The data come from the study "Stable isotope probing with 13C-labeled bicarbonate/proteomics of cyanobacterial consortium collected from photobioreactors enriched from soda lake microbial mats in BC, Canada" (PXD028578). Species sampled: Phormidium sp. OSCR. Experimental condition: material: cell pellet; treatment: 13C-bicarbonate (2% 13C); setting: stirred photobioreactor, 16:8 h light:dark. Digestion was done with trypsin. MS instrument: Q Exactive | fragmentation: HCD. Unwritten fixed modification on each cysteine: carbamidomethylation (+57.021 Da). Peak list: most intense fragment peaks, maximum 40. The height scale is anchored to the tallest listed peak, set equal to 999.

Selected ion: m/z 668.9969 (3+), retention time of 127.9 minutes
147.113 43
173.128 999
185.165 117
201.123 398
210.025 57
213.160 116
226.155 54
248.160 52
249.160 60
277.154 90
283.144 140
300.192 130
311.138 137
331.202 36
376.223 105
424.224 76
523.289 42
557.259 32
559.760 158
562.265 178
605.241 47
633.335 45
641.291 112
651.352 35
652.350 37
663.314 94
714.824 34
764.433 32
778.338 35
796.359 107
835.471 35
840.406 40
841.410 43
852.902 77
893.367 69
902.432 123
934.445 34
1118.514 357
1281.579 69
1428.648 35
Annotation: 147.113 y1 +K, 248.160 y2 +T, 651.352 b6, 764.433 b7 +L, 835.471 b8 +A, 633.335 b6-H2O, 663.314 precursor-NH3+++
Sequence: HLEAISLAAENSDYATATK
Confidence: 85%
Modified residues: none
Formula: C86H137N23O32
Intensity explained: 8%
Cleavages seen: 5 of 18
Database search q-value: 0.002
Observed mass: 2003.969 Da
Order not shown by the fragments: H1-S6, A9-A17